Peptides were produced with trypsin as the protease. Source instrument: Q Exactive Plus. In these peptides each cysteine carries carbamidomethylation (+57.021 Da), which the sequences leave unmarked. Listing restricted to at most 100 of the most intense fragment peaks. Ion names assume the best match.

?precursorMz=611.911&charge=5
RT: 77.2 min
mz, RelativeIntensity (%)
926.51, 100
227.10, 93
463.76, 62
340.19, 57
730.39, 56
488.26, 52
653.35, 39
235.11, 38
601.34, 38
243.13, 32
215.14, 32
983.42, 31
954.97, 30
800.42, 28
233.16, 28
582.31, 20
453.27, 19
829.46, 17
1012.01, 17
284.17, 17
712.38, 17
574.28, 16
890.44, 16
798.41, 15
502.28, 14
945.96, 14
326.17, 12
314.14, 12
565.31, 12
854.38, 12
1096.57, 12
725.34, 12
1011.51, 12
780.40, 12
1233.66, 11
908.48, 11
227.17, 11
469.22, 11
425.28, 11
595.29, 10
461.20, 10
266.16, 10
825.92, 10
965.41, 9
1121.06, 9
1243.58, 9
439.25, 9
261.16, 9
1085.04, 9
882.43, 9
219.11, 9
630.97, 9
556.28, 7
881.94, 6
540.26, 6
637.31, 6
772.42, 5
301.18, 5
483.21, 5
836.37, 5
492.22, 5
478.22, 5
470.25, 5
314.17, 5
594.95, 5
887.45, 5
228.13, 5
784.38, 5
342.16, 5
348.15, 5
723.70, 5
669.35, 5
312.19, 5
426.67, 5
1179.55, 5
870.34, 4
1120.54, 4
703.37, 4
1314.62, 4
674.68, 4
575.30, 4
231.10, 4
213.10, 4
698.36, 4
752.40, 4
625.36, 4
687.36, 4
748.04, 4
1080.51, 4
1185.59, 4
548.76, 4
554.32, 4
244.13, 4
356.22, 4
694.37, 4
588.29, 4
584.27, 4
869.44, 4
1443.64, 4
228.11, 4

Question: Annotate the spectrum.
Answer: 284.17 -> y2 +HK, 488.26 -> y4 +FG, 601.34 -> y5 +L, 301.18 -> y5^2, 730.39 -> y6 +E, 244.13 -> y6^3, 829.46 -> y7 +V, 926.51 -> y8 +P, 463.76 -> y8^2, 1233.66 -> y11 +HGL, 825.92 -> y14^2 +CKE, 890.44 -> y15^2 +E, 954.97 -> y16^2 +E, 1011.51 -> y17^2 +I, 674.68 -> y17^3, 1085.04 -> y18^2 +F, 723.70 -> y18^3, 1120.54 -> y19^2 +A, 235.11 -> b2 +FS, 461.20 -> b4 +PE, 574.28 -> b5 +I, 887.45 -> b8 +IEA, 266.16 -> y2-H2O, 470.25 -> y4-H2O, 712.38 -> y6-H2O, 881.94 -> y15-NH3^2, 945.96 -> y16-H2O^2, 798.41 -> b7-H2O, 869.44 -> b8-H2O, 215.14 -> internal-EI-CO, 219.11 -> internal-AF, 227.10 -> internal-PE, 227.17 -> internal-II, 233.16 -> internal-FI-CO, 243.13 -> internal-EI, 261.16 -> internal-FI, 314.14 -> internal-SPE, 314.17 -> internal-IEA, 326.17 -> internal-PVE, 340.19 -> internal-PEI, 342.16 -> internal-FGH, 348.15 -> internal-EAF, 356.22 -> internal-EII, 439.25 -> internal-LPVE, 453.27 -> internal-PEII, 582.31 -> internal-PEIIE, 653.35 -> internal-PEIIEA, 1012.01 -> y17^2 iso1

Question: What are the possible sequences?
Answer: FSPEIIEAFIEECKEHGLPVELFGHK (confidence 0.99)

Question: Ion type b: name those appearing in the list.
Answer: b2, b4, b5 and b8.

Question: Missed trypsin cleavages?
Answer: Yes, 1: after K14.

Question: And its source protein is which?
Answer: Aminotransferase (PHATRDRAFT_45701, B7FYK5), residues 356 to 381.

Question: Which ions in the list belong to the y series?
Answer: y2, y4, y5, y6, y7, y8, y11, y14, y15, y16, y17, y18 and y19.